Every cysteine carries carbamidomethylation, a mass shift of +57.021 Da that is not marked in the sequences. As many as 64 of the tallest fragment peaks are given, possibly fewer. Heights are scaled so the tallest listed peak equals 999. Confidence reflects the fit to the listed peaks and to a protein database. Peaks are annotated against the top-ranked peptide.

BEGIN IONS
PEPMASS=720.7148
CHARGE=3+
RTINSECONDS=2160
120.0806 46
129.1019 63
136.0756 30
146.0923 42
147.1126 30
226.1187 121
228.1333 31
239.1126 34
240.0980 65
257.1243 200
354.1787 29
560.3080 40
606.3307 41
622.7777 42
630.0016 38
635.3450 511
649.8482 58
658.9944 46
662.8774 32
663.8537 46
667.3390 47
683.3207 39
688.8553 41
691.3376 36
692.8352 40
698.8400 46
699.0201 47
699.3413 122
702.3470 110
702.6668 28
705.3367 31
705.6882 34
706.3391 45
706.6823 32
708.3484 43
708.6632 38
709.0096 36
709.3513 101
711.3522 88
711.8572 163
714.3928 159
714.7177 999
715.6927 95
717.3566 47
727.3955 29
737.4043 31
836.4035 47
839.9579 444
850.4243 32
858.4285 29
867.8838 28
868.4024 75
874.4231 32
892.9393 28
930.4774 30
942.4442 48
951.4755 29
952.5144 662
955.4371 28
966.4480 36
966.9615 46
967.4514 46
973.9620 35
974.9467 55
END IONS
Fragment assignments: 606.3307 (y11++); 662.8774 (y12++); 727.3955 (y13++); 839.9579 (y15++); 952.5144 (y17++); 635.3450 (y17+++); 257.1243 (b2); 354.1787 (b3); 836.4035 (b7); 239.1126 (b2-H2O); 240.0980 (b2-NH3); 714.7177 (precursor-H2O+++); 226.1187 (int. QP); 667.3390 (int. PCVGRP)
Shortlist:
1. QQPQPQELGVIPCVGRPTR [strong]
Modifications: only the fixed ones | Calculated mass: 2159.1270 Da | Error: -2.0 ppm | Observed mass: 2159.123 Da

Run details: Recorded for this sample: run type: standard. Precursors were fragmented using HCD. The peptides are synthetic standards.